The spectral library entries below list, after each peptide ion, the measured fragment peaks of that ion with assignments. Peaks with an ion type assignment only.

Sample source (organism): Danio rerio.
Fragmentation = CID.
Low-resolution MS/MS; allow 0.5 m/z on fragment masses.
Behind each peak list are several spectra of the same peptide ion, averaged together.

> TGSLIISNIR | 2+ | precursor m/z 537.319
288.20 <76> <y2>
341.20 <125> <b4-H2O>
359.40 <68> <b4>
402.40 <159> <y3>
403.40 <59> <y3 isotope>
444.40 <112> <a5>
454.40 <219> <b5-H2O>
455.40 <44> <b5-H2O isotope>
472.40 <366> <b5>
473.40 <55> <b5 isotope>
489.40 <476> <y4>
490.40 <150> <y4 isotope>
528.40 <472> <prec-H2O(2+)>
567.40 <129> <b6-H2O>
585.40 <142> <b6>
586.40 <42> <b6 isotope>
602.40 <1000> <y5>
603.40 <340> <y5 isotope>
672.60 <59> <b7>
715.40 <377> <y6>
716.40 <133> <y6 isotope>
769.40 <46> <b8-NH3>
828.60 <67> <y7>
Reliability: confident, 99%